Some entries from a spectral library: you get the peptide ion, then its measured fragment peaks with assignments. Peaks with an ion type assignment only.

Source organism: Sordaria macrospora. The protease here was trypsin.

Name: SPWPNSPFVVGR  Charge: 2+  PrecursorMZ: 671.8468
120.081 (7) immonium F; 157.097 (13) a2; 159.091 (44) immonium W; 175.119 (10) y1
184.108 (1) PN-CO internal; 185.092 (14) b2; 212.102 (4) PN internal; 232.140 (4) y2
256.145 (3) PW-CO internal; 284.140 (6) PW internal; 331.209 (3) y3; 353.159 (2) b3-H2O
371.172 (12) b3; 372.218 (1) y7-H2O 2+; 477.755 (1) y9-H2O 2+; 486.769 (6) y9 2+
571.293 (1) y10-NH3 2+; 577.341 (2) y5; 579.805 (5) y10 2+; 662.836 (1) precursor-H2O 2+
663.324 (1) precursor-NH3 2+; 674.397 (14) y6; 761.433 (9) y7; 875.476 (11) y8
955.497 (6) y9-NH3; 972.522 (100) y9; 1158.601 (12) y10
How sure: 99%

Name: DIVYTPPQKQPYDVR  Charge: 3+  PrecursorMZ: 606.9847
136.076 (7) immonium Y; 171.112 (4) TP-CO internal; 175.119 (5) y1; 181.097 (1) TP-H2O internal
199.108 (1) TP internal; 201.123 (90) a2; 226.117 (3) PQ internal; 229.118 (42) b2
235.144 (10) VY-CO internal; 237.123 (2) YT-CO internal; 257.160 (3) y2-NH3; 263.139 (9) VY internal
265.119 (3) YT internal; 274.187 (70) y2; 323.171 (3) PPQ internal; 328.186 (8) b3
354.213 (2) PQK internal; 364.186 (4) VYT internal; 451.267 (7) PPQK internal; 482.271 (2) PQKQ internal
579.325 (3) PPQKQ internal; 632.300 (1) y5-NH3; 649.330 (26) y5; 655.846 (3) y11-H2O 2+
664.853 (7) y11 2+; 737.370 (4) y12-H2O 2+; 746.376 (4) y12 2+; 760.362 (2) y6-NH3
777.393 (6) y6; 795.917 (12) y13 2+; 905.478 (9) y7; 1033.532 (5) y8
1130.593 (41) y9; 1227.649 (100) y10
How sure: 99%

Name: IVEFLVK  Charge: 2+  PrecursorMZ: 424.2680
72.081 (15) immonium V; 84.081 (2) immonium K-NH3; 86.097 (100) immonium L/I; 120.081 (3) immonium F
129.102 (5) y1-H2O; 130.087 (3) y1-NH3; 147.113 (8) y1; 185.165 (49) a2
213.160 (12) b2; 228.169 (1) y2-H2O; 229.118 (4) VE internal; 246.182 (11) y2
249.124 (1) EF-CO internal; 259.109 (1) EF-H2O internal; 261.160 (2) FL internal; 277.118 (11) EF internal
359.265 (5) y3; 360.228 (1) FLV internal; 372.191 (5) EFL-H2O internal; 376.187 (8) VEF internal
390.202 (15) EFL internal; 461.277 (3) a4; 489.271 (6) b4; 506.334 (7) y4
617.367 (4) y5-H2O; 635.376 (23) y5; 734.443 (10) y6
How sure: 99%